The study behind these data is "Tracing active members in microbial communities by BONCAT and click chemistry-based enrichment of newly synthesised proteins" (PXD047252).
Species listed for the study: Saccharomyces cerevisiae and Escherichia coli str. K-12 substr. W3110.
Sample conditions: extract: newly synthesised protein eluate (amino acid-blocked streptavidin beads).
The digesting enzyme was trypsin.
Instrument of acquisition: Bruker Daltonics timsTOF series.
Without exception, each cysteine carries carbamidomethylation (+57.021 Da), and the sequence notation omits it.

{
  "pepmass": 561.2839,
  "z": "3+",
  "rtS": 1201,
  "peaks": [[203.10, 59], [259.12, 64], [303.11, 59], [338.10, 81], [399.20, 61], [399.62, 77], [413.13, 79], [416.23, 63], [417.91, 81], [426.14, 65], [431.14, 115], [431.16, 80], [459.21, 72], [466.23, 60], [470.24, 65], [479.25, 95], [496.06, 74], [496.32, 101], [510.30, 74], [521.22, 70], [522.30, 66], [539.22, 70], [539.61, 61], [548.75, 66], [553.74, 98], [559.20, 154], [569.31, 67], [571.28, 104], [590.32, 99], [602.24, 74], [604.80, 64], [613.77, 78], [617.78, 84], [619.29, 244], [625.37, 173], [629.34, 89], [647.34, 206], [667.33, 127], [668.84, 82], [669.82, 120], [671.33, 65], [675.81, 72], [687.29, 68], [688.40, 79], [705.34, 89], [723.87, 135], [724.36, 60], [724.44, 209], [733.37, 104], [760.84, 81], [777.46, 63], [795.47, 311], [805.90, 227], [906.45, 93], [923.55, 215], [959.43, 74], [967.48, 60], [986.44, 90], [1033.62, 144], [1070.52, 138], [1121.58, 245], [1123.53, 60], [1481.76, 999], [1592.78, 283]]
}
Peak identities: y4 496.32; y5 +E 625.37; y6 +V 724.44; y7 +A 795.47; y8 +K 923.55; y13 1481.76; y14++ +E 805.90; y7-H2O 777.46; y9-H2O 1033.62; y14-H2O 1592.78; internal EGED 431.14
Candidate peptides:
* AEGEDEQKAVEHLVK (0.99)
PTMs: none; Formula: C71H116N20O27; Calculated monoisotopic mass: 1680.8319 Da; Mass error: -1.2 ppm; Share of listed intensity explained: 37%; Protein match: Phosphocarrier protein HPr (ptsH, P0AA06); Taxon: Escherichia coli; Neutral mass: 1680.830 Da; Order not shown by the fragments: G3-Q7, H12-K15